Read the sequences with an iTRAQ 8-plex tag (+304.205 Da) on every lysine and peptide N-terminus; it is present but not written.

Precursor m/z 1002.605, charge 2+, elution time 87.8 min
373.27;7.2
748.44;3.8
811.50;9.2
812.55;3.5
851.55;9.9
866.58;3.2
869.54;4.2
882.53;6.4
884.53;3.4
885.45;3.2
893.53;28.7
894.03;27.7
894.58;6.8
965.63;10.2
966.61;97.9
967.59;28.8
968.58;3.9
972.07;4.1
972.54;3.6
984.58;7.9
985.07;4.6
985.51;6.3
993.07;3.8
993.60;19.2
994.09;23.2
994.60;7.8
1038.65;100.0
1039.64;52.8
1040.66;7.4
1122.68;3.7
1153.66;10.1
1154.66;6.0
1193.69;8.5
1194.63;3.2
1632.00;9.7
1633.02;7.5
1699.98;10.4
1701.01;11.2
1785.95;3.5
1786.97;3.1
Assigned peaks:
1038.65	y10
966.61	b3
1039.64	y10 iso1
967.59	b3 iso1
993.60	precursor-H2O++
1153.66	y11
851.55	b2
1632.00	b10
811.50	y7
1193.69	b6
1633.02	b10 iso1
373.27	y3
882.53	y8
1154.66	y11 iso1
1122.68	b5
812.55	y7 iso1
1194.63	b6 iso1
Call: NKN(+0.98)GVAPIIDVVR (confidence 0.80)

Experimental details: The sample originates from Rattus norvegicus. The sample was digested using trypsin. Mass spectrometer Orbitrap Fusion, fragmentation CID. Fragments were measured at unit resolution, so match them within 0.5 m/z.